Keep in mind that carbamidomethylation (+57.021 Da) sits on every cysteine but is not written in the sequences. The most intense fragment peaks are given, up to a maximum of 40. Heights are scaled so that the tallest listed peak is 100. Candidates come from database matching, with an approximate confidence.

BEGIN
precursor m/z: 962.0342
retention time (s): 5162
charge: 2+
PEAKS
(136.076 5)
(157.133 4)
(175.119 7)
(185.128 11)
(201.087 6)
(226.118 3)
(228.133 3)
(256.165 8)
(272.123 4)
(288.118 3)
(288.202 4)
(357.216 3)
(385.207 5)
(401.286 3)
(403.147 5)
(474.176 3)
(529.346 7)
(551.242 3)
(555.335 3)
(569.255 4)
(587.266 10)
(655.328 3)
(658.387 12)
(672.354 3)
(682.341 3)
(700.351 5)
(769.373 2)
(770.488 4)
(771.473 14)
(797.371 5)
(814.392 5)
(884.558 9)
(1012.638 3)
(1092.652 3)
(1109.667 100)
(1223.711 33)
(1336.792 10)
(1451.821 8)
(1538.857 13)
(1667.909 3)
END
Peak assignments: a2 at 157.133, y1 at 175.119, b2 at 185.128, internal AE at 201.087, internal PQ at 226.118, internal LN at 228.133, b3 at 256.165, internal AAE at 272.123, internal AES at 288.118, y2 at 288.202, b4 at 385.207, y3 at 401.286, internal AESD at 403.147, y4 at 529.346, y9²⁺ at 555.335, b6-H2O at 569.255, b6 at 587.266, y5 at 658.387, a7 at 672.354, b7-H2O at 682.341, b7 at 700.351, y6 at 771.473, b8-NH3 at 797.371, b8 at 814.392, y7 at 884.558, y9 at 1109.667, y10 at 1223.711, y11 at 1336.792, y12 at 1451.821, y13 at 1538.857, y14 at 1667.909
Leading candidate: LAAESDLNPQLLEQLLR
Estimated confidence: secure
Modified residues: none | Calculated monoisotopic mass: 1922.0473 Da | Intensity explained: 92% | Cleavages seen: 14 of 16 | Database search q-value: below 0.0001 | Organism: Nasonia vitripennis | Order not shown by the fragments: L1-A2, P9-Q10

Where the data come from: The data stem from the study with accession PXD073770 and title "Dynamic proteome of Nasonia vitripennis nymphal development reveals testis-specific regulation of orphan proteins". Organism(s): Nasonia vitripennis. Digestion: trypsin. The experiment used Q Exactive HF as its mass spectrometer.